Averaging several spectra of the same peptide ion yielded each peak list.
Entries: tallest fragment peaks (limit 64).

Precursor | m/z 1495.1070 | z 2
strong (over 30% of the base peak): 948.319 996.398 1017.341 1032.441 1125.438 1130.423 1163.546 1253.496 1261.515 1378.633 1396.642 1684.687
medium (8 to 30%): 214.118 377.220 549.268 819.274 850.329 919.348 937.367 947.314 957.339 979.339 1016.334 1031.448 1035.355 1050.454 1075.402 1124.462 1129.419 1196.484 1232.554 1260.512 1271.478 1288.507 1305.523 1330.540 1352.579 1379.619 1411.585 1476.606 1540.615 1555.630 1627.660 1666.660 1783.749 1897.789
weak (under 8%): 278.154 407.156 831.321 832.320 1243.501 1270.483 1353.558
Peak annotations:
278.154 y2
377.220 y3
549.268 y5
957.339 y6
1125.438 y8
1196.484 y9
1253.496 y10
1352.579 y11
1540.615 y13
1627.660 y14
1684.687 y15
1783.749 y16
1897.789 y17
214.118 b2
1305.523 b12
1666.660 y15-H2O
831.321 b8-NH3
1075.402 b10-NH3
1288.507 b12-NH3
407.156 internal-GSFD
832.320 b8-NH3 13C
Candidates:
1. NVGSFDNNDENVGSGMVGAPAC(gsh)GDVMK (very strong, 99%)
Modifications: glutathionylation on C22
Formula: C118H185N35O48S4
Calculated monoisotopic mass: 2988.1994 Da
From protein: Iron-sulfur cluster assembly scaffold protein IscU (iscU, P0ACD4)
Organism: Escherichia coli
Order not shown by the fragments: N1-V2, G3-E10, G15-M16, P20-A21, G23-D24, M26-K27

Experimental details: The sample under study is from Escherichia coli. The spectra were recorded with HCD fragmentation.